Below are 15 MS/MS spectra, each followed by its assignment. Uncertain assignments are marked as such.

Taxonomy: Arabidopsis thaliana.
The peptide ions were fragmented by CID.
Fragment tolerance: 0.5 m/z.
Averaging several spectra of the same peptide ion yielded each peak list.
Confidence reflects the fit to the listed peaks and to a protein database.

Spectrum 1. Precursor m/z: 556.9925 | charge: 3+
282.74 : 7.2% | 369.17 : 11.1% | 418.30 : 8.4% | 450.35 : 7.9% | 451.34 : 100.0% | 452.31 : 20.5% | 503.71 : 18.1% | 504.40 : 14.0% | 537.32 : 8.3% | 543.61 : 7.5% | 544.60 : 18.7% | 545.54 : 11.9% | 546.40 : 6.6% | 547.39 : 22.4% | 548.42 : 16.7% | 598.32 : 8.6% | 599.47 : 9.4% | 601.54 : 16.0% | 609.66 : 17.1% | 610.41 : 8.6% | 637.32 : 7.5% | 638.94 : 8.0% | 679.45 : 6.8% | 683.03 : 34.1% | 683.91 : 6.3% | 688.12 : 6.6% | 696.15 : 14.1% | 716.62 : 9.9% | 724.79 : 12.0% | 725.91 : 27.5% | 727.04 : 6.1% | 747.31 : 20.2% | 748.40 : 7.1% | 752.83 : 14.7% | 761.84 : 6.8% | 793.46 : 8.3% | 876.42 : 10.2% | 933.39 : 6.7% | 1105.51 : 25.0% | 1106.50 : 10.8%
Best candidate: [+304.2054]-LESIENDLK[+304.2054]
ID confidence: firm, 99%
Modified residues: an iTRAQ 8-plex tag on the N-terminus and an iTRAQ 8-plex tag on K9 | Calculated monoisotopic mass: 1667.9555 Da
Peak annotations: 451.34 -> y1+, 1105.51 -> b7+, 547.39 -> b2+ or y2-NH3+, 452.31 -> y1+ M+1, 747.31 -> b4+, 609.66 -> b8++, 1106.50 -> b7+ M+1, 876.42 -> b5+, 418.30 -> b1+, 793.46 -> y4+, 282.74 -> y2++, 748.40 -> b4+ M+1, 679.45 -> y3+

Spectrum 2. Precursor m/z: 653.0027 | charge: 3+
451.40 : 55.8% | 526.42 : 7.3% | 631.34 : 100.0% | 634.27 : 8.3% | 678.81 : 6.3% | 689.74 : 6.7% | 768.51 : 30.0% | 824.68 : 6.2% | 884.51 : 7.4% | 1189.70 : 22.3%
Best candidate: [+304.2054]-MPSLLDIDHPC[+57.0215]AQR
ID confidence: tentative, 60%
Other possibilities: something else [tentative, 40%]
Peak annotations: 631.34 -> y5+, 768.51 -> y6+, 1189.70 -> b8+

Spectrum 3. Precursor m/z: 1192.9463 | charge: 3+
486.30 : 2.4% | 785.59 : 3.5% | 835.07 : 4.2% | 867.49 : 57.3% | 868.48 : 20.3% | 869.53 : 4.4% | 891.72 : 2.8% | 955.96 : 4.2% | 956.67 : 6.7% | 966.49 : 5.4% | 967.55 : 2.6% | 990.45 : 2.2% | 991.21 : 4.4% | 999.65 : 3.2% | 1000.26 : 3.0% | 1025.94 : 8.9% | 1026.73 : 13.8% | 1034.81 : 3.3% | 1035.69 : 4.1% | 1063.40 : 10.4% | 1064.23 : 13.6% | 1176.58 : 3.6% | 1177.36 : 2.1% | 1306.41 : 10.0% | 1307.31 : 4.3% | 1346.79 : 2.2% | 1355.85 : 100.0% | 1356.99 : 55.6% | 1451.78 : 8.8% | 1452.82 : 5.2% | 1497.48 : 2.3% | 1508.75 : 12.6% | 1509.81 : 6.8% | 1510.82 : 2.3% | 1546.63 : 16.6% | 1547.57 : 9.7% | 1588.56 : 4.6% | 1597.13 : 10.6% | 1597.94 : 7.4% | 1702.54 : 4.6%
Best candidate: [+304.2054]-HPNPVGGGFAMEAVLESAGPEC[+57.0215]VVPGQVTPLR
ID confidence: good, 90%
Modified residues: an iTRAQ 8-plex tag on the N-terminus and carbamidomethylation on C22 | Calculated monoisotopic mass: 3575.8172 Da
Peak annotations: 1355.85 -> b24++, 867.49 -> y8+, 868.48 -> y8+ M+1, 1546.63 -> b28++, 1508.75 -> y14+, 1597.13 -> b29++, 1063.40 -> b19++, 1306.41 -> b23++, 1025.94 -> b18-H2O++, 1451.78 -> y13+, 1509.81 -> y14+ M+1, 966.49 -> y9+, 1452.82 -> y13+ M+1, 835.07 -> b14++, 955.96 -> b16++, 1176.58 -> b21++, 785.59 -> b13++, 999.65 -> b17++, 891.72 -> b15++, 967.55 -> y9+ M+1, 486.30 -> y4+, 990.45 -> b17-H2O++, 1346.79 -> b24-H2O++

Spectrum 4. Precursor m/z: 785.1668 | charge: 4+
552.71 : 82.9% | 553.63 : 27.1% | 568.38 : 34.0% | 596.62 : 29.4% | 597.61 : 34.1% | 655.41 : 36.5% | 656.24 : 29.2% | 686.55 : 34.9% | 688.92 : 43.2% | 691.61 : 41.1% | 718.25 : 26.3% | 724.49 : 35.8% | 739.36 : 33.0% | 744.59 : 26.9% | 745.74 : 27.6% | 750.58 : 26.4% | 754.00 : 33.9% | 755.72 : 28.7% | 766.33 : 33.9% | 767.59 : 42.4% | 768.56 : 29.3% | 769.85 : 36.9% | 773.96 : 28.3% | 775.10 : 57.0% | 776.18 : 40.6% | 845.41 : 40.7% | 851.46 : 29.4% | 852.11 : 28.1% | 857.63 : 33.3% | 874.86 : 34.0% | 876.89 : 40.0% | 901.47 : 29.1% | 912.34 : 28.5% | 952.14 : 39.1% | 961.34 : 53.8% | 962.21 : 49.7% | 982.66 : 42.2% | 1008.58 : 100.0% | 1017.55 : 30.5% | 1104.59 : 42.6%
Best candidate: [+304.2054]-TTGLTDAVQTGTGQLN[+0.9840]GIPVALGVMDFR
ID confidence: tentative, 55%
Other possibilities: something else [tentative, 45%]
Peak annotations: 961.34 -> b17++, 1104.59 -> y10+, 724.49 -> y6+, 568.38 -> y4+, 1017.55 -> b18++, 596.62 -> b9++, 750.58 -> a5+

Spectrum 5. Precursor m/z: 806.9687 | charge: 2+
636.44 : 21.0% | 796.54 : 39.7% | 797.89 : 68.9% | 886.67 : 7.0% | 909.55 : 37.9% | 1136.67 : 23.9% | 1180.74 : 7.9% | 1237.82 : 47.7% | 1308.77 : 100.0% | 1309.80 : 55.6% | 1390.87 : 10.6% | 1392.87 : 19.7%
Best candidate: [+304.2054]-ATGAVLC[+57.0215]GQK[+304.2054]
ID confidence: firm, 99%
Modified residues: an iTRAQ 8-plex tag on the N-terminus, carbamidomethylation on C7 and an iTRAQ 8-plex tag on K10 | Calculated monoisotopic mass: 1611.9228 Da
Peak annotations: 797.89 -> prec-H2O++, 1237.82 -> y9+, 796.54 -> y4+, 909.55 -> y5+, 1136.67 -> y8+, 636.44 -> y3+

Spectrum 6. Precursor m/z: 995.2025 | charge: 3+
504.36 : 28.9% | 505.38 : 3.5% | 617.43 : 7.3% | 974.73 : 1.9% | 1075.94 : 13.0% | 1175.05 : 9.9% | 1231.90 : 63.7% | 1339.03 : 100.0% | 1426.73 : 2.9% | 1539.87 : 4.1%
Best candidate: [+304.2054]-GVYETPGGTILFAAVQELESLTLDR
ID confidence: tentative, 60%
Other possibilities: something else [tentative, 40%]
Peak annotations: 1339.03 -> b23-H2O++, 1231.90 -> b21-H2O++, 504.36 -> y4+, 1075.94 -> b18++ or y9+, 1175.05 -> b20-H2O++, 617.43 -> y5+, 1539.87 -> b12+, 505.38 -> y4+ M+1, 1426.73 -> y13-H2O+

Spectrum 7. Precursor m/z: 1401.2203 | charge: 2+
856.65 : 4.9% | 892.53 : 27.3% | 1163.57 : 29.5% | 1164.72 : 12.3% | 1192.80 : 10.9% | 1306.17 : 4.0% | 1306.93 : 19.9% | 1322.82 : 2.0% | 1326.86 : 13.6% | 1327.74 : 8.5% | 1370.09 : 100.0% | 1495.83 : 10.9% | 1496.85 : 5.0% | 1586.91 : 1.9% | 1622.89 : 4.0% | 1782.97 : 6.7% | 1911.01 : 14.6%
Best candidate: [+304.2054]-VPNQLYLTM[+15.9949]DDLADEFGIGTLR
ID confidence: tentative, 60%
Other possibilities: something else [tentative, 40%]
Peak annotations: 892.53 -> y8+, 1306.93 -> y12+, 1495.83 -> b10+, 1782.97 -> y16+, 1496.85 -> b10+ M+1, 856.65 -> b5+

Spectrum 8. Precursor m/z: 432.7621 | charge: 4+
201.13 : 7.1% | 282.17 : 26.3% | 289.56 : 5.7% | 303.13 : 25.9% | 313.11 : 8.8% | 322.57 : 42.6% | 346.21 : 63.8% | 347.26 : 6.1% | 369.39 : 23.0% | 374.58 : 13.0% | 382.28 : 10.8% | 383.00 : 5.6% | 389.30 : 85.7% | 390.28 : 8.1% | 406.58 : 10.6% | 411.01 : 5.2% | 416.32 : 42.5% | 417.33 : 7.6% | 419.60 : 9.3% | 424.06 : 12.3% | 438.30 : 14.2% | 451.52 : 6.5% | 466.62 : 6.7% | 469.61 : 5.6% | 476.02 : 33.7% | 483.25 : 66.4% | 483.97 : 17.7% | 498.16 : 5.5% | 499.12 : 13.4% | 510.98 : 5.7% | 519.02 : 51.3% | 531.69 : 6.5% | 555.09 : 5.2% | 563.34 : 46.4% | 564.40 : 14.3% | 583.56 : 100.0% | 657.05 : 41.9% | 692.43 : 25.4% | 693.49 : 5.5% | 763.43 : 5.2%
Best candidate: [+304.2054]-K[+304.2054]EVAEFIQR
ID confidence: firm, 99%
Modified residues: an iTRAQ 8-plex tag on the N-terminus and an iTRAQ 8-plex tag on K1 | Calculated monoisotopic mass: 1727.0191 Da | Species: Arabidopsis thaliana
Peak annotations: 583.56 -> b5++, 483.25 -> b3++, 519.02 -> b4++, 563.34 -> y4+, 416.32 -> y3+, 657.05 -> b6++, 282.17 -> y4++, 303.13 -> y2+, 692.43 -> y5+, 369.39 -> b1++, 564.40 -> y4+ M+1, 382.28 -> y6++, 417.33 -> y3+ M+1, 693.49 -> y5+ M+1, 763.43 -> y6+

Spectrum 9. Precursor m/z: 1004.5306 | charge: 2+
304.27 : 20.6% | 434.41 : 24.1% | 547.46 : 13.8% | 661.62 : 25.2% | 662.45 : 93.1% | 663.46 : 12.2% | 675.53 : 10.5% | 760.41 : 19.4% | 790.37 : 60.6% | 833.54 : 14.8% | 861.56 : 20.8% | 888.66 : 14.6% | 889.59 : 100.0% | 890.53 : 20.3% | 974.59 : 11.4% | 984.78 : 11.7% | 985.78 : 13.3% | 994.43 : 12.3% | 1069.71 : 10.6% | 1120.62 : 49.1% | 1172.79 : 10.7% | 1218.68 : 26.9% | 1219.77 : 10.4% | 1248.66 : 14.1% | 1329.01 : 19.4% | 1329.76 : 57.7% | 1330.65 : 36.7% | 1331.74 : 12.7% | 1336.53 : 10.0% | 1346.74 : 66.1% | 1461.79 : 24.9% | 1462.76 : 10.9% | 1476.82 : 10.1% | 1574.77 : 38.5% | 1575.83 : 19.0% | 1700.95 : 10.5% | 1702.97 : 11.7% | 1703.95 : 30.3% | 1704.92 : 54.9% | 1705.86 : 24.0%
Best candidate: [+304.2054]-ELDQVPYVVELDER
ID confidence: firm, 99%
Modified residues: an iTRAQ 8-plex tag on the N-terminus | Calculated monoisotopic mass: 2007.0467 Da | Species: Arabidopsis thaliana
Peak annotations: 889.59 -> b5+, 662.45 -> b3+, 1346.74 -> y11+, 790.37 -> b4+, 1329.76 -> b9-H2O+ or y11-NH3+, 1704.92 -> b12+, 1574.77 -> y13+, 1218.68 -> y10+, 1461.79 -> y12+, 434.41 -> b1+, 1705.86 -> b12+ M+1, 861.56 -> a5+, 304.27 -> y2+, 890.53 -> b5+ M+1, 760.41 -> y6+, 1575.83 -> y13+ M+1, 1248.66 -> b8+, 547.46 -> b2+, 663.46 -> b3+ M+1, 1462.76 -> y12+ M+1, 1219.77 -> y10+ M+1, 1476.82 -> b10+

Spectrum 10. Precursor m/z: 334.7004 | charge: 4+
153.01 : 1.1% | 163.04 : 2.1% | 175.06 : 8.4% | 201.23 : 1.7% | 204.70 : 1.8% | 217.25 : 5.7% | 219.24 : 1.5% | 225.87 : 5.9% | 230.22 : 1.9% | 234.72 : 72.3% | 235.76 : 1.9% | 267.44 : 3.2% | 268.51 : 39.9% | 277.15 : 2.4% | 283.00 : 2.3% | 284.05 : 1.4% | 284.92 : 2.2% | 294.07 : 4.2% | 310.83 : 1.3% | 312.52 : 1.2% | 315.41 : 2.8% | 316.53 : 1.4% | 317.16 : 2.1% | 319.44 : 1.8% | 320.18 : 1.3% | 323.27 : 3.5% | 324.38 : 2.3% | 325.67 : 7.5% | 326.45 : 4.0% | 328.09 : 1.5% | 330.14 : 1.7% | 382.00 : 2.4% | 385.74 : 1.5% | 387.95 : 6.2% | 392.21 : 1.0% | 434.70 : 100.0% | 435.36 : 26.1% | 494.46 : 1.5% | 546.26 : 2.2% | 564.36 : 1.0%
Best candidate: [+304.2054]-YSLSIHRR
ID confidence: fair, 75%
Other possibilities: something else [speculative, 25%]
Peak annotations: 434.70 -> y7++ or b5++, 234.72 -> y3++ or b1++, 175.06 -> y1+

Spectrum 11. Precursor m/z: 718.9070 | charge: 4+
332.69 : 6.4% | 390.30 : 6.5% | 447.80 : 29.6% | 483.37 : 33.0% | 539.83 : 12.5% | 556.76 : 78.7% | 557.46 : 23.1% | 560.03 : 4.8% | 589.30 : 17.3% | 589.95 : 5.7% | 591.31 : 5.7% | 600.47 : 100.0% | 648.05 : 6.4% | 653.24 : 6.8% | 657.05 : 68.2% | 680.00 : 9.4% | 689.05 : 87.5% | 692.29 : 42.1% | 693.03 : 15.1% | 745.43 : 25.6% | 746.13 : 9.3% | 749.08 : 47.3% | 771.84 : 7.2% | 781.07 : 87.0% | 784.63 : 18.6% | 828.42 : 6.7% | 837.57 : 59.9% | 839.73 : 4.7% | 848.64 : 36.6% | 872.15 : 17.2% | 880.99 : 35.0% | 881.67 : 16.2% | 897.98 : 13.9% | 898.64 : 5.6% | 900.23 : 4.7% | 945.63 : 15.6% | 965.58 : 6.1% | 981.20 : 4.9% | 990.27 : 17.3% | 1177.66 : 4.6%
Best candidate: [+304.2054]-IGTLM[+15.9949]ELVQALALSFADDGK[+304.2054]R
ID confidence: firm, 99%
Modified residues: an iTRAQ 8-plex tag on the N-terminus, oxidation on M5 and an iTRAQ 8-plex tag on K20 | Calculated monoisotopic mass: 2871.5989 Da | Species: Arabidopsis thaliana
Peak annotations: 600.47 -> y8++, 689.05 -> b10++, 781.07 -> b12++, 556.76 -> y7++, 657.05 -> y9++, 837.57 -> b13++, 749.08 -> y11++, 692.29 -> y10++, 848.64 -> y13++, 880.99 -> b14++, 483.37 -> y6++ or b6++, 447.80 -> y5++, 745.43 -> b11++, 784.63 -> y12++, 990.27 -> b16++, 589.30 -> y2-H2O+ or b8++, 872.15 -> b14-H2O++, 945.63 -> b15-H2O++ or y15-H2O++, 897.98 -> y14++, 539.83 -> b7++, 680.00 -> y16+++ or b10-H2O++, 828.42 -> b13-H2O++, 332.69 -> y3++, 981.20 -> b16-H2O++, 1177.66 -> b8+

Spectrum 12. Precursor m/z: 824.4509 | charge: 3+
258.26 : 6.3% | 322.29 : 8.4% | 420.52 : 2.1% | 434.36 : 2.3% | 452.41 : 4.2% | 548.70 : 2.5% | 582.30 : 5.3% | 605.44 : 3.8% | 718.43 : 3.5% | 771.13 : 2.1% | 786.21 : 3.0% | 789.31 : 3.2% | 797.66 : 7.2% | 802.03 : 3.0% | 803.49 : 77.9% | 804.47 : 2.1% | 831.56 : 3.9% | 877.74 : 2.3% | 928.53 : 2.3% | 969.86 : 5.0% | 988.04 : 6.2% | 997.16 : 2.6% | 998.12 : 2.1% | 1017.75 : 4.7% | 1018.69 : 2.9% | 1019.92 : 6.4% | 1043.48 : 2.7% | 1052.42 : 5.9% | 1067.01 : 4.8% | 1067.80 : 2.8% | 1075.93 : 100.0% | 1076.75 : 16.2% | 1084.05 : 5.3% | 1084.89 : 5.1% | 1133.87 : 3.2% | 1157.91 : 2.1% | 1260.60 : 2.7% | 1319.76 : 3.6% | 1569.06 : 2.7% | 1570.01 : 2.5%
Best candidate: [+304.2054]-EGNLIWPLLLDNVRPDM[+15.9949]R
ID confidence: firm, 99%
Modified residues: an iTRAQ 8-plex tag on the N-terminus and oxidation on M17 | Calculated monoisotopic mass: 2470.3309 Da | Species: Arabidopsis thaliana
Peak annotations: 1075.93 -> b16++, 803.49 -> a5+, 322.29 -> y2+, 1019.92 -> y17++, 969.86 -> b14++, 1017.75 -> b6+, 452.41 -> y7++, 831.56 -> b5+, 605.44 -> b3+, 718.43 -> b4+, 789.31 -> y6+, 1569.06 -> b11+, 1570.01 -> b11+ M+1, 877.74 -> y14++, 434.36 -> b1+

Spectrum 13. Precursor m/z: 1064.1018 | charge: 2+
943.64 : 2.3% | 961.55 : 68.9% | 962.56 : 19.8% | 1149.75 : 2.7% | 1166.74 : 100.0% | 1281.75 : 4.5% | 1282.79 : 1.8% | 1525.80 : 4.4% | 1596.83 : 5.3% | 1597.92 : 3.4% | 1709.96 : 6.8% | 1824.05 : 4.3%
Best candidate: [+304.2054]-LLADEDPGLVGNLLVER
ID confidence: good, 90%
Modified residues: an iTRAQ 8-plex tag on the N-terminus | Calculated monoisotopic mass: 2126.1890 Da | Species: Arabidopsis thaliana
Peak annotations: 1166.74 -> y11+, 961.55 -> b6+, 962.56 -> b6+ M+1, 1709.96 -> y16+, 1596.83 -> y15+, 1281.75 -> y12+, 1525.80 -> y14+, 1824.05 -> b15+, 1597.92 -> y15+ M+1, 1149.75 -> y11-NH3+, 943.64 -> b6-H2O+, 1282.79 -> y12+ M+1

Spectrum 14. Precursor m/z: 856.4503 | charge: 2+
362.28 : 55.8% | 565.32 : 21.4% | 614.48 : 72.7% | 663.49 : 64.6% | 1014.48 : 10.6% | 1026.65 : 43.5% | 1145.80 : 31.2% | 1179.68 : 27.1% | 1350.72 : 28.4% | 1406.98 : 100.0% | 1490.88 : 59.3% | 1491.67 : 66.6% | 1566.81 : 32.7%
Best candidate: [+304.2054]-GATFC[+57.0215]QEYK[+304.2054]
ID confidence: good, 90%
Modified residues: an iTRAQ 8-plex tag on the N-terminus, carbamidomethylation on C5 and an iTRAQ 8-plex tag on K9 | Calculated monoisotopic mass: 1710.8861 Da | Species: Arabidopsis thaliana
Peak annotations: 614.48 -> y2+, 663.49 -> b4-H2O+, 362.28 -> b1+, 1350.72 -> y8+, 1014.48 -> y5-NH3+

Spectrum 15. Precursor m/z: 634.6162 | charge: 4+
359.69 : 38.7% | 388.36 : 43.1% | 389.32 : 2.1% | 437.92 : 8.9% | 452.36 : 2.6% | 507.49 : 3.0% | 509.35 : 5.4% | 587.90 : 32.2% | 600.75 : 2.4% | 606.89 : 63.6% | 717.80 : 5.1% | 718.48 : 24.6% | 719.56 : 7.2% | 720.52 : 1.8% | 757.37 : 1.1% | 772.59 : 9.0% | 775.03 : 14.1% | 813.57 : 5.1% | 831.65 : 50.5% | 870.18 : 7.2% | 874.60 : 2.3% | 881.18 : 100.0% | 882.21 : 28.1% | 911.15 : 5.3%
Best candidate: [+304.2054]-ADLAHLPFTDYLVGPIGK[+304.2054]
ID confidence: good, 90%
Modified residues: an iTRAQ 8-plex tag on the N-terminus and an iTRAQ 8-plex tag on K18 | Calculated monoisotopic mass: 2534.4358 Da | Species: Arabidopsis thaliana
Peak annotations: 881.18 -> b13++, 831.65 -> b12++, 388.36 -> y5++, 359.69 -> y4++, 718.48 -> y4+, 775.03 -> b11++, 437.92 -> y6++, 719.56 -> y4+ M+1, 874.60 -> y6+